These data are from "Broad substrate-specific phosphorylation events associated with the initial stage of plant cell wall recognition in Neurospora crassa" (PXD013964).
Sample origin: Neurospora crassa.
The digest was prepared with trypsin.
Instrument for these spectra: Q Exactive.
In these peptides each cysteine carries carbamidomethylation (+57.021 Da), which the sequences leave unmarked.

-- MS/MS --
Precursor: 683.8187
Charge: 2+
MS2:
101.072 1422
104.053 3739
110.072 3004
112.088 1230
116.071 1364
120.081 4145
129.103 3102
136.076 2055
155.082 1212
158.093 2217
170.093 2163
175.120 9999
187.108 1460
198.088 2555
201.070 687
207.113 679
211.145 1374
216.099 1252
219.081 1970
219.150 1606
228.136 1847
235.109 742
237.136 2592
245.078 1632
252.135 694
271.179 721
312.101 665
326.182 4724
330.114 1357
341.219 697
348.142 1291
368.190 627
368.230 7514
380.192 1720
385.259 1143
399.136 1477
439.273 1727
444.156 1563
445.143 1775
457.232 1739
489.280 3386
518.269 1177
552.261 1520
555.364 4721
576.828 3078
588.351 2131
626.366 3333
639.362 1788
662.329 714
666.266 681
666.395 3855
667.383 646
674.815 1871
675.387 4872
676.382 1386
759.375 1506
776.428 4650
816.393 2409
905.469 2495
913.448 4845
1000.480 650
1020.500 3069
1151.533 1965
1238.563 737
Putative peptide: QSMDETSVSNLR [99%]
Modified residues: none | Formula: C53H91N17O23S | Monoisotopic mass: 1365.6194 Da | Precursor mass error: +2.5 ppm | Matched intensity: 38% | Bonds covered: 9 of 11 | From protein: NCA2-domain-containing protein (NCU06403, Q7S9E4) | Residues: 214-225
Matched peaks: 175.120 (y(1)) | 489.280 (y(4)) | 588.351 (y(5)) | 675.387 (y(6)) | 776.428 (y(7)) | 905.469 (y(8)) | 1020.500 (y(9)) | 1151.533 (y(10)) | 1238.563 (y(11)) | 216.099 (b(2)) | 158.093 (y(1)-NH3) | 271.179 (y(2)-NH3) | 198.088 (b(2)-H2O) | 330.114 (b(3)-NH3) | 444.156 (b(4)-H2O) | 445.143 (b(4)-NH3) | 101.072 (a(1)) | 674.815 (parent-H2O++) | 104.053 (immonium M) | 112.088 (immonium R-NH3)